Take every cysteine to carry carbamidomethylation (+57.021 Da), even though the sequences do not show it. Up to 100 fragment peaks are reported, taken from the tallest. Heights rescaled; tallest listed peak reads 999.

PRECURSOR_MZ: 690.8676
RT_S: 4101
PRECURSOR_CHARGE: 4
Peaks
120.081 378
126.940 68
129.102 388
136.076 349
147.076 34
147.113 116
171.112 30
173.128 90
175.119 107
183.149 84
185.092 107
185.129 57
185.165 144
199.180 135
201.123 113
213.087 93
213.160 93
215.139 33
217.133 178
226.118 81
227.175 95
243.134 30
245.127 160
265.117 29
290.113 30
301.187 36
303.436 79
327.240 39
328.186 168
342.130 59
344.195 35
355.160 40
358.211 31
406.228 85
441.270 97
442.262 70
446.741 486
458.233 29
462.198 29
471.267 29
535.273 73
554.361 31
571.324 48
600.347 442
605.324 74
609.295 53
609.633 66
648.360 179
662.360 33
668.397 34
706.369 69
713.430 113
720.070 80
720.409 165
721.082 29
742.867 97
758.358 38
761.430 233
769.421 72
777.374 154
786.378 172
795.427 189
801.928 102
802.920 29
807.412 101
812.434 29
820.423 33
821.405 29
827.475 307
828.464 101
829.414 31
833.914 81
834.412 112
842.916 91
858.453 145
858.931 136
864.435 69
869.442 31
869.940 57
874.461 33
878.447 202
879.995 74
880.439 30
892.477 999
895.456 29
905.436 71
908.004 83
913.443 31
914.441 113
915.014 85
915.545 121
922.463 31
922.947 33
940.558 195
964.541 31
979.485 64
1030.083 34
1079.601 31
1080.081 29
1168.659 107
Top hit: KVVDYTTAKEYADSLAIPFLETSAK [99%]
Modified residues: none
Calculated mass: 2759.4269 Da
Cleavages seen: 15 of 24
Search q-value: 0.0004
Measured neutral mass: 2759.441 Da
Ion assignments:
m/z 147.11: y1
m/z 406.23: y4
m/z 535.27: y5
m/z 648.36: y6
m/z 795.43: y7
m/z 892.48: y8
m/z 446.74: y8^2+
m/z 327.24: b3
m/z 442.26: b4
m/z 605.32: b5
m/z 706.37: b6
m/z 807.41: b7
m/z 878.45: b8
m/z 742.87: b13^2+
m/z 786.38: b14^2+
m/z 842.92: b15^2+
m/z 129.10: y1-18
m/z 201.12: y2-17
m/z 874.46: y8-18
m/z 777.37: b14-18^2+
m/z 833.91: b15-18^2+
m/z 834.41: b15-17^2+
m/z 869.44: b16-18^2+
m/z 869.94: b16-17^2+
m/z 185.13: int. LA
m/z 215.14: int. LE-28
m/z 217.13: int. PF-28
m/z 243.13: int. LE
m/z 245.13: int. PF
m/z 265.12: int. YT
m/z 301.19: int. TAK
m/z 358.21: int. IPF
m/z 120.08: immonium F
m/z 136.08: immonium Y

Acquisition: The digest was prepared with trypsin. Peptide fragmentation: HCD.